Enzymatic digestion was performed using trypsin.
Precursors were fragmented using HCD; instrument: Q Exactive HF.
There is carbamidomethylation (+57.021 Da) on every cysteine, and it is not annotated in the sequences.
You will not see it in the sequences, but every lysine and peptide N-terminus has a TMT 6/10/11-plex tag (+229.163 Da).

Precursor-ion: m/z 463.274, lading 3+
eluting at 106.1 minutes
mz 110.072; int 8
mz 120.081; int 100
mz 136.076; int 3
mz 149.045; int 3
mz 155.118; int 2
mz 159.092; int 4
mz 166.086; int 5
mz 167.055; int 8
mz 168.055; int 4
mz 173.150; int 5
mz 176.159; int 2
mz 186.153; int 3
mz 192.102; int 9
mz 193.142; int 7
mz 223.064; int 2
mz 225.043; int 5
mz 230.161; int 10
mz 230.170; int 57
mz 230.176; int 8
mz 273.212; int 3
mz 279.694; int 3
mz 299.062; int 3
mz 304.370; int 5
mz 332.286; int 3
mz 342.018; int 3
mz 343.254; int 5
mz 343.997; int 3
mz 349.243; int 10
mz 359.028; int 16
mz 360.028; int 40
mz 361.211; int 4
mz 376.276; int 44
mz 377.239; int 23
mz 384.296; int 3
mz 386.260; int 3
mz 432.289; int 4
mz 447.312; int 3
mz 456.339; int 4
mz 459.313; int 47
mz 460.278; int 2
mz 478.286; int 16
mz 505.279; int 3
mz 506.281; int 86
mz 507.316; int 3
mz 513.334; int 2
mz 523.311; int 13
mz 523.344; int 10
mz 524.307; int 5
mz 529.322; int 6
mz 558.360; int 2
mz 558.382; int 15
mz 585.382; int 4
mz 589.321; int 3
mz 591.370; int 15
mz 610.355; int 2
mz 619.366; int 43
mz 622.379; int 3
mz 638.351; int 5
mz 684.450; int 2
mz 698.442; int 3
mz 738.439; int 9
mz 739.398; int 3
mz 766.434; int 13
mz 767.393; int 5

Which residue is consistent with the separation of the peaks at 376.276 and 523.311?
Delta = 147.035; match: methionine (M) with oxidation (residue mass 147.035).

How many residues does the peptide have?
Residues: 7.

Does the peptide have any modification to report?
Yes, the peptide has oxidation on M6.

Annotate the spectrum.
{"376.276": "y1 +K", "523.311": "y2 +M[Oxidation]", "622.379": "y3 +V", "377.239": "b1 +F", "506.281": "b2 +E", "619.366": "b3 +L", "766.434": "b4 +F", "459.313": "y2-CH4SO", "558.382": "y3-CH4SO", "349.243": "a1", "478.286": "a2", "591.370": "a3", "738.439": "a4", "120.081": "Imm-F", "230.170": "intact tag"}

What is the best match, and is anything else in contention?
FELFVM[Oxidation]K [near certain, 99%]

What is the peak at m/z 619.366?
m/z: 619.366 | Ion: b3 | Description: the first 3 residues (FEL), charge 1+

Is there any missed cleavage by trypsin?
Missed sites: 0.